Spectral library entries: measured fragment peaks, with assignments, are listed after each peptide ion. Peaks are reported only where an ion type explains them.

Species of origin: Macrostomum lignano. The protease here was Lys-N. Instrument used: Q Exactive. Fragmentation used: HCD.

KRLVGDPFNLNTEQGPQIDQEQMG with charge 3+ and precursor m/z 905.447
- 101.072 / 44 [imm(Q)]
- 102.056 / 21 [imm(E)]
- 104.053 / 85 [imm(M)]
- 120.081 / 46 [imm(F)]
- 207.080 / 56 [y2]
- 283.140 / 19 [int QGP]
- 317.128 / 22 [y3-H2O]
- 335.138 / 9 [y3]
- 335.205 / 6 [b6++]
- 357.178 / 8 [int QID]
- 359.173 / 15 [int PFN]
- 373.136 / 13 [int DQE]
- 386.168 / 7 [int QEQ]
- 454.230 / 11 [int PQID]
- 472.256 / 7 [int PFNL]
- 497.357 / 11 [b4]
- 501.194 / 8 [int DQEQ]
- 514.289 / 15 [b9++]
- 570.829 / 12 [b10++]
- 627.852 / 7 [b11++]
- 669.407 / 100 [b6]
- 742.899 / 10 [b13++]
- 806.928 / 16 [b14++]
- 826.930 / 7 [b15-NH3++]
- 835.437 / 13 [b15++]
- 913.534 / 6 [b8]
- 939.486 / 14 [b17-NH3++]
- 947.995 / 38 [b17++]
- 996.023 / 12 [b18-NH3++]
- 1004.537 / 18 [b18++]
- 1027.566 / 9 [b9]
- 1053.543 / 7 [b19-NH3++]
- 1062.051 / 22 [b19++]
- 1126.081 / 11 [b20++]
- 1126.583 / 17 [b20++ 13C]
- 1140.656 / 9 [b10]
- 1190.602 / 13 [b21++]
- 1484.783 / 9 [b13]
Assignment confidence: 99%

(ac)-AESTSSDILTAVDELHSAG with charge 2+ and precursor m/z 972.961
- 102.056 / 28 [imm(E)]
- 110.072 / 43 [imm(H)]
- 114.055 / 34 [b1]
- 159.077 / 5 [int SA]
- 171.077 / 22 [int ST-H2O]
- 189.087 / 8 [int ST]
- 225.099 / 25 [int HS]
- 243.098 / 55 [b2]
- 245.077 / 5 [int DE]
- 251.151 / 14 [int LH]
- 290.099 / 6 [int SSD]
- 296.136 / 6 [int HSA]
- 302.135 / 7 [a3]
- 312.119 / 68 [b3-H2O]
- 330.130 / 25 [b3]
- 338.183 / 4 [int LHS]
- 353.157 / 26 [y4-H2O]
- 358.161 / 5 [int DEL]
- 371.168 / 78 [y4]
- 380.193 / 8 [int ELH]
- 391.146 / 13 [int TSSD]
- 403.182 / 7 [a4]
- 413.167 / 100 [b4-H2O]
- 431.178 / 29 [b4]
- 466.241 / 5 [y5-H2O]
- 467.224 / 9 [int ELHS]
- 484.251 / 16 [y5]
- 495.221 / 15 [int DELH]
- 500.199 / 86 [b5-H2O]
- 518.210 / 25 [b5]
- 587.231 / 17 [b6-H2O]
- 613.295 / 10 [y6]
- 702.255 / 21 [b7-H2O]
- 710.312 / 6 [y7-H2O]
- 720.262 / 20 [b7]
- 728.322 / 31 [y7]
- 809.375 / 4 [y8-H2O]
- 827.391 / 21 [y8]
- 833.352 / 16 [b8]
- 898.427 / 22 [y9]
- 946.436 / 4 [b9]
- 981.463 / 6 [y10-H2O]
- 999.476 / 32 [y10]
- 1094.548 / 6 [y11-H2O]
- 1112.560 / 25 [y11]
- 1225.647 / 7 [y12]
- 1340.668 / 6 [y13]
- 1427.699 / 7 [y14]
- 1514.734 / 9 [y15]
Assignment confidence: 99%

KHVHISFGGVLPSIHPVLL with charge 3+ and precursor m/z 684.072
- 110.072 / 94 [imm(H)]
- 120.081 / 53 [imm(F)]
- 132.102 / 16 [y1]
- 169.134 / 23 [int PV-CO]
- 183.150 / 8 [int LP-CO]
- 185.092 / 7 [int PS]
- 185.165 / 6 [int VL-CO]
- 197.129 / 33 [int PV]
- 201.124 / 8 [int IS]
- 207.113 / 15 [int SF-CO]
- 211.145 / 5 [int LP]
- 213.160 / 6 [int VL]
- 214.119 / 7 [int GGV]
- 223.156 / 17 [int HI-CO]
- 235.108 / 6 [int SF]
- 235.119 / 18 [int HP]
- 237.135 / 16 [int HV]
- 243.134 / 6 [b4-NH3++]
- 245.186 / 33 [y2]
- 251.151 / 19 [int HI]
- 262.119 / 6 [int FGG]
- 266.162 / 7 [b2]
- 280.166 / 9 [int LPS-H2O]
- 298.176 / 10 [int LPS]
- 310.213 / 15 [int VLP]
- 320.172 / 7 [int HIS-H2O]
- 334.187 / 8 [int HPV]
- 338.183 / 12 [int HIS]
- 347.219 / 6 [b3-H2O]
- 350.219 / 8 [int VHI]
- 351.706 / 6 [b6++]
- 365.231 / 9 [b3]
- 435.235 / 100 [int PSIH]
- 438.272 / 13 [y8++]
- 441.307 / 32 [y4]
- 447.271 / 6 [int IHPV]
- 453.751 / 8 [b8++]
- 473.257 / 6 [b9-H2O++]
- 482.262 / 56 [b9++]
- 502.289 / 14 [b4]
- 522.792 / 5 [b10-H2O++]
- 531.796 / 45 [b10++]
- 578.368 / 14 [y5]
- 587.379 / 6 [a5]
- 588.338 / 10 [b11++]
- 615.374 / 20 [b5]
- 631.357 / 30 [int PSIHPV]
- 702.405 / 7 [b6]
- 778.484 / 6 [y7]
- 857.526 / 7 [y8-H2O]
- 875.536 / 76 [y8]
- 963.518 / 45 [b9]
- 988.620 / 10 [y9]
- 1034.590 / 11 [a10]
- 1062.586 / 44 [b10]
- 1175.670 / 12 [b11]
Assignment confidence: 99%

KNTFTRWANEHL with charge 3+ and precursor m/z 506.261
- 101.108 / 3 [a1]
- 102.056 / 8 [imm(E)]
- 110.072 / 100 [imm(H)]
- 120.081 / 20 [imm(F)]
- 132.102 / 5 [y1]
- 159.092 / 4 [imm(W)]
- 226.119 / 6 [b2-NH3]
- 243.146 / 2 [b2]
- 251.151 / 4 [y2-H2O]
- 269.161 / 18 [y2]
- 380.194 / 2 [y3-H2O]
- 500.586 / 2 [p-NH3+++]
- 512.250 / 2 [y4]
- 513.759 / 3 [y8++]
- 551.776 / 2 [b9-NH3++]
- 560.289 / 2 [b9++]
- 587.296 / 3 [y9++]
- 615.801 / 3 [b10-H2O++]
- 616.298 / 4 [b10-NH3++]
- 624.811 / 4 [b10++]
- 637.819 / 6 [y10++]
- 685.833 / 3 [y11-H2O++]
- 694.839 / 9 [y11++]
- 1026.507 / 2 [y8]
Assignment confidence: 99%

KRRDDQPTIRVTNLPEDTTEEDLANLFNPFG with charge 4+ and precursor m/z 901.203
- 101.072 / 3 [imm(Q)]
- 102.056 / 6 [imm(E)]
- 120.081 / 36 [imm(F)]
- 186.088 / 5 [int AN]
- 200.140 / 9 [int NL-CO]
- 201.124 / 3 [int VT]
- 203.103 / 2 [int TT]
- 212.104 / 8 [int NP]
- 217.134 / 39 [int PF-CO]
- 223.108 / 23 [y2]
- 228.135 / 5 [int NL]
- 229.118 / 3 [int DL]
- 233.165 / 3 [int LF-CO]
- 244.093 / 3 [int DQ]
- 245.077 / 3 [int ED]
- 245.129 / 27 [int PF]
- 261.160 / 3 [int LF]
- 262.119 / 5 [int FN]
- 278.670 / 4 [b4++]
- 299.171 / 5 [int LAN]
- 300.156 / 2 [int DLA]
- 302.150 / 3 [y3-H2O]
- 320.161 / 100 [y3]
- 336.183 / 33 [b5++]
- 359.172 / 6 [int FNP]
- 375.203 / 6 [int NLF]
- 400.211 / 4 [b6++]
- 416.193 / 3 [y4-H2O]
- 417.177 / 4 [y4-NH3]
- 434.204 / 17 [y4]
- 556.331 / 4 [b4]
- 565.320 / 6 [b14+++]
- 640.685 / 3 [b16+++]
- 671.360 / 10 [b5]
- 679.029 / 8 [b17+++]
- 712.710 / 4 [b18+++]
- 746.395 / 6 [b19+++]
- 789.408 / 12 [b20+++]
- 832.425 / 8 [b21+++]
- 847.486 / 5 [b14++]
- 870.765 / 58 [b22+++]
- 908.460 / 11 [b23+++]
- 932.139 / 16 [b24+++]
- 960.530 / 4 [b16++]
- 970.153 / 33 [b25+++]
- 1007.849 / 13 [b26+++]
- 1018.038 / 9 [b17++]
- 1056.871 / 6 [b27+++]
- 1094.885 / 22 [b28+++]
- 1110.081 / 2 [b19-H2O++]
- 1175.090 / 3 [b20-NH3++]
- 1305.640 / 6 [b22++]
- 1454.713 / 3 [b25++]
Assignment confidence: 99%